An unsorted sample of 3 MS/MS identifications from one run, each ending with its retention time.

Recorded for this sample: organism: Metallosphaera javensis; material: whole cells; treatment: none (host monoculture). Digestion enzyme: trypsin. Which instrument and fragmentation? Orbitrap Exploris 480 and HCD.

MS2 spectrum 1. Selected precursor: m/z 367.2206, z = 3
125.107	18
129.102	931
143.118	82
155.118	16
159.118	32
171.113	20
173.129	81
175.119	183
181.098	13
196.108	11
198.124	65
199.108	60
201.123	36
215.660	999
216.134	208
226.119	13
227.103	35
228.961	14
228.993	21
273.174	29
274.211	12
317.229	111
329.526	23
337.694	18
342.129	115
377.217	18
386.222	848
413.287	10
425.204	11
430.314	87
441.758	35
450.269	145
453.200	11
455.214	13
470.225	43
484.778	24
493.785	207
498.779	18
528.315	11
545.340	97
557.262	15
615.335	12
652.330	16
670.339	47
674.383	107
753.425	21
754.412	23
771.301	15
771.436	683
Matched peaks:
175.119: y1 +R
317.229: y2 +K[+14.0157]
159.118: y2^2
430.314: y3 +I
215.660: y3^2
545.340: y4 +D
273.174: y4^2
674.383: y5 +E
337.694: y5^2
771.436: y6 +P
386.222: y6^2
450.269: y7^2 +K
493.785: y8^2 +S
329.526: y8^3
201.123: b2 +LS
670.339: b6
413.287: y3-17
528.315: y4-17
753.425: y6-18
754.412: y6-17
377.217: y6-18^2
441.758: y7-17^2
484.778: y8-18^2
652.330: b6-18
173.129: a2
198.124: SK-18 internal
199.108: PE-28 internal
216.134: SK internal
227.103: PE internal
342.129: PED internal
455.214: PEDI internal
470.225: KPED internal
Interpretation: LSKPEDIK[+14.0157]R
Probability: 90%
Retention time: 17.2 min

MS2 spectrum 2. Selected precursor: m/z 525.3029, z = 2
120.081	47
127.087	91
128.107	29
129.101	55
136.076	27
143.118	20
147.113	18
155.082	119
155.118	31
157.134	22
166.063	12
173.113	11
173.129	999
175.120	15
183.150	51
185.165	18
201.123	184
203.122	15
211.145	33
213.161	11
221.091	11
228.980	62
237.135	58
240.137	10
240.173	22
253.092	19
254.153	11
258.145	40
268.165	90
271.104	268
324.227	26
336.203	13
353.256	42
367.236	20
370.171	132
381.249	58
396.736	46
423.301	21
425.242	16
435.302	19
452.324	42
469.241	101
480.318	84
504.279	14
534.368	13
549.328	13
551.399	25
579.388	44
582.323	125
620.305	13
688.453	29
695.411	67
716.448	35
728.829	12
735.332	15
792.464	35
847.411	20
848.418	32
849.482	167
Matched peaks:
271.104: y2 +HD
370.171: y3 +V
469.241: y4 +V
582.323: y5 +L
695.411: y6 +L
792.464: y7 +P
396.736: y7^2
849.482: y8 +G
425.242: y8^2
201.123: b2 +TV
258.145: b3 +G
253.092: y2-18
240.137: b3-18
173.129: a2
127.087: GP-28 internal
155.082: GP internal
183.150: PL-28 internal
185.165: LV-28 internal
211.145: PL internal
213.161: LV internal
237.135: VH internal
268.165: GPL internal
324.227: PLL internal
336.203: VVH internal
367.236: VGPL internal
381.249: GPLL internal
Interpretation: TVGPLLVVHD
Probability: 99%
Retention time: 50.1 min

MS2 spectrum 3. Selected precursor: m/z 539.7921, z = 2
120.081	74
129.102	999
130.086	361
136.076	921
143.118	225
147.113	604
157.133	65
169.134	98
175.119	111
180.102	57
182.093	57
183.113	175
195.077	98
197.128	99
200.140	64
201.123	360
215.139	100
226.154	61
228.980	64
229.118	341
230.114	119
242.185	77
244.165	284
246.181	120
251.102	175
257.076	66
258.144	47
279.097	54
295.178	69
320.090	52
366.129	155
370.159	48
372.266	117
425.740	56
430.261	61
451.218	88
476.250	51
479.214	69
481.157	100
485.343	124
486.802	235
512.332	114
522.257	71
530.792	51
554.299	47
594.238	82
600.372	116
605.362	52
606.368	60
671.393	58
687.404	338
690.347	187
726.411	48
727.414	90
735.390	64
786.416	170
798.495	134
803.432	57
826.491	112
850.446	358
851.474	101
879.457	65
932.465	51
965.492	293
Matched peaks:
147.113: y1 +K
244.165: y2 +P
485.343: y4 +IK
600.372: y5 +D
687.404: y6 +S
425.740: y7^2 +Y
965.492: y8 +D
229.118: b2 +LD
479.214: b4 +YS
594.238: b5 +D
932.465: b8 +IKP
129.102: y1-18
130.086: y1-17
226.154: y2-18
201.123: a2
451.218: a4
530.792: prec-18^2
242.185: IK internal
251.102: YS internal
279.097: DY internal
366.129: DYS internal
481.157: DYSD internal
136.076: immonium Y
Interpretation: LDYSDIKPK
Probability: 99%
Retention time: 29.2 min